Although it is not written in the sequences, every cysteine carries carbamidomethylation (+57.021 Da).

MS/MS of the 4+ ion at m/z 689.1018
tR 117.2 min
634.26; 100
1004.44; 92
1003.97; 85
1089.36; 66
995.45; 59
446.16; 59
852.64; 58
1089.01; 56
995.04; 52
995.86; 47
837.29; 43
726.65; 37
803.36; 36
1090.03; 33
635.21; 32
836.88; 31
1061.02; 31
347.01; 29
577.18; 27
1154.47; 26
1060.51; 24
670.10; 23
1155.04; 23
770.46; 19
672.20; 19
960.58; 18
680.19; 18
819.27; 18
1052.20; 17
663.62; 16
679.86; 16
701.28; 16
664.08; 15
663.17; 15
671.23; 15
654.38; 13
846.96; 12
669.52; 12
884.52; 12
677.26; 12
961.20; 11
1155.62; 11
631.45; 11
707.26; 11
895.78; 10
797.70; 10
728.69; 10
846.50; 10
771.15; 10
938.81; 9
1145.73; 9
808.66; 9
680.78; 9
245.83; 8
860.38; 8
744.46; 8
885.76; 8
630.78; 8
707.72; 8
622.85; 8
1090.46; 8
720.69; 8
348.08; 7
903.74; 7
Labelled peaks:
  347.01 y3
  446.16 y4
  577.18 y5
  634.26 y6
  852.64 y24^3
  960.58 b18^2
  1004.44 b19^2
  1061.02 b20^2
  1089.36 b21^2
  726.65 b21^3
  1154.47 b22^2
  836.88 b24^3
  744.46 b14-H2O^2
  669.52 y19^3 or b19^3
  707.26 y20^3 or b20^3
Interpretation: VVVAEHLGSDTFLHIDADSIGMVTAR
Match probability: 0.90
Modifications: none
Monoisotopic mass: 2752.3854 Da
Backbone bonds with an ion: 8 of 25
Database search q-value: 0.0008
Observed mass: 2752.378 Da
Stretches of unproven order: V3-D18, A25-R26

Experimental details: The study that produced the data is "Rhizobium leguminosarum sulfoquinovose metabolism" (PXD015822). Sample source (organism): Rhizobium cf. leguminosarum. Digestion of the proteins employed trypsin. MS instrument: LTQ Orbitrap Elite | fragmentation: CID. Fragment m/z values are accurate only to about 0.5.